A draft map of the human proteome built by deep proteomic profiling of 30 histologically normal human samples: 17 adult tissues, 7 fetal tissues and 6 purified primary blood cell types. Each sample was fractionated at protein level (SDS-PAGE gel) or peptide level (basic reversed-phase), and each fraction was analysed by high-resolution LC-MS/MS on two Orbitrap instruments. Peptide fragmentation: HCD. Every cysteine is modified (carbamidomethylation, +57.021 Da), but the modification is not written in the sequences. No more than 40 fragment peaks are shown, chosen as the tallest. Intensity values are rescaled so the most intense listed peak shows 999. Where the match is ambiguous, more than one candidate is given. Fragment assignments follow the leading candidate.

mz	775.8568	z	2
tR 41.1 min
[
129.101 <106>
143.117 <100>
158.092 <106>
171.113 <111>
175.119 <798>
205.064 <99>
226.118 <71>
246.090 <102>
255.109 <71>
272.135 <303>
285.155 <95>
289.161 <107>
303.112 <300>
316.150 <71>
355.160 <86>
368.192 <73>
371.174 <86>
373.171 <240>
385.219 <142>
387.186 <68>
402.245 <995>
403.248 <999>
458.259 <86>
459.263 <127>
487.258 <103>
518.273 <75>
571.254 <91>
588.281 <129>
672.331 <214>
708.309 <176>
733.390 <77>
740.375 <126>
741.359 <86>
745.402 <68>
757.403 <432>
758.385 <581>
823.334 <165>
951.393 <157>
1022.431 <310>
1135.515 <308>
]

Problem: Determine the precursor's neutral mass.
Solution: It comes to 1549.699 Da, via (m/z − 1.00728) × 2.

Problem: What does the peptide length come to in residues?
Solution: 14 residues long.

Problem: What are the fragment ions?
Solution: 175.119 -> y1 +R | 708.309 -> y6 | 823.334 -> y7 +D | 951.393 -> y8 +Q | 1022.431 -> y9 +A | 1135.515 -> y10 +L | 246.090 -> b2 +MN | 303.112 -> b3 +G | 158.092 -> y1-NH3 | 285.155 -> internal NGI

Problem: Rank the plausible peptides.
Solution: MNGILAQDSACSQR, 99%

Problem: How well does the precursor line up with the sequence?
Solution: The calculated m/z is 775.8561, so the error is +0.9 ppm.